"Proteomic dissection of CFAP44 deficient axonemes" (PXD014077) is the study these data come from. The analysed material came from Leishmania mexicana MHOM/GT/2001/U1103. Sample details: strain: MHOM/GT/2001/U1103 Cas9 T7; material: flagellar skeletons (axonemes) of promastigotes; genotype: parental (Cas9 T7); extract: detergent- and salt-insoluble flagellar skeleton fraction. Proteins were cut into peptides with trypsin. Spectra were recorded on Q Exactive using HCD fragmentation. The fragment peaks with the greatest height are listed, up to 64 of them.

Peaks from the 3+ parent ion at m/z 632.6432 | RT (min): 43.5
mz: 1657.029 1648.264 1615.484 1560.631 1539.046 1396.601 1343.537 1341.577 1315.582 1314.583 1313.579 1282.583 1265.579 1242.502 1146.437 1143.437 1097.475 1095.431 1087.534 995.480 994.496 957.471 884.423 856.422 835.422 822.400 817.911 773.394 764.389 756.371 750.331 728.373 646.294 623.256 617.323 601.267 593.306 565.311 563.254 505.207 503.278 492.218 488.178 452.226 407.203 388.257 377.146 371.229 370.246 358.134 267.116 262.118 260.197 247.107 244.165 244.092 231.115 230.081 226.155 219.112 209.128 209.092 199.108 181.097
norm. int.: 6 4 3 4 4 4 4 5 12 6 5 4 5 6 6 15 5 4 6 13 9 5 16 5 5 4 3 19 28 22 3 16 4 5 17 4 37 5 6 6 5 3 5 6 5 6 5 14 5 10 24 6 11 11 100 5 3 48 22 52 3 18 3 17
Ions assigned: 260.197 [y2] | 388.257 [y3] | 503.278 [y4] | 617.323 [y5] | 764.389 [y6] | 994.496 [y8] | 835.422 [y13++] | 370.246 [y3-H2O] | 371.229 [y3-NH3] | 209.092 [b2-H2O] | 593.306 [b5-H2O] | 756.371 [b6-H2O] | 884.423 [b7-H2O] | 199.108 [a2] | 358.134 [int(NDQ)] | 377.146 [int(FND)] | 505.207 [int(FNDQ)] | 563.254 [int(DRYQ)] | 773.394 [int(PLDRYQ)]
Leading candidate: EPLDRYQTEFNDQLK [99%]
Mods: none; Mass error: +0.9 ppm; Matched intensity: 33%; Bond coverage: 7 of 14; Source protein: Centrosomal protein of 97 kDa (LMXM_29_3640, E9B1D8); Taxon: Leishmania mexicana; Residues whose order the peaks leave open: E1-P2, L3-Q7, T8-E9, L14-K15